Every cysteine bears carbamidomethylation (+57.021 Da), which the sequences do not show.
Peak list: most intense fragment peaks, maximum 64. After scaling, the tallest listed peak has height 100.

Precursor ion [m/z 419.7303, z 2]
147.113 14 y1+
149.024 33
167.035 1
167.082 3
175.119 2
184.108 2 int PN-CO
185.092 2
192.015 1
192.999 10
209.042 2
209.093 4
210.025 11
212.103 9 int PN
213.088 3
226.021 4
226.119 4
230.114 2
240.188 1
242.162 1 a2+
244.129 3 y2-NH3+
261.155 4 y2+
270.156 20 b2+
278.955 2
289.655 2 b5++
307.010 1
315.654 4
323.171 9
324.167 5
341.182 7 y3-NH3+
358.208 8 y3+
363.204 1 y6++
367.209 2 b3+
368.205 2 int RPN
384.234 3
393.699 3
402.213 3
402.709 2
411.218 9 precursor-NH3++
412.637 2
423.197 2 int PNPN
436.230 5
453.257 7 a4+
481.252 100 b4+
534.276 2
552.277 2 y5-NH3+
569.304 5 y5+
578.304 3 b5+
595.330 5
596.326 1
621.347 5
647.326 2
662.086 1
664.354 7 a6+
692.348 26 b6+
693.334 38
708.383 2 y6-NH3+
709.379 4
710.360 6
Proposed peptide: [+42.0106]-ARPNPNK, probability 99%
Molecular formula: C35H59N13O11
Theoretical neutral mass: 837.4457 Da
Precursor mass error: +0.4 ppm
Intensity explained: 56%
Cleavages seen: 6 of 6
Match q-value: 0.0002
Observed mass: 837.446 Da
Residues whose order the peaks leave open: none

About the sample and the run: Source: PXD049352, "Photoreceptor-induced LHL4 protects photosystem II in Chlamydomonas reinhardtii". Sample organism: Chlamydomonas reinhardtii. The protease here was trypsin. Note that the instrument was Orbitrap Exploris 480.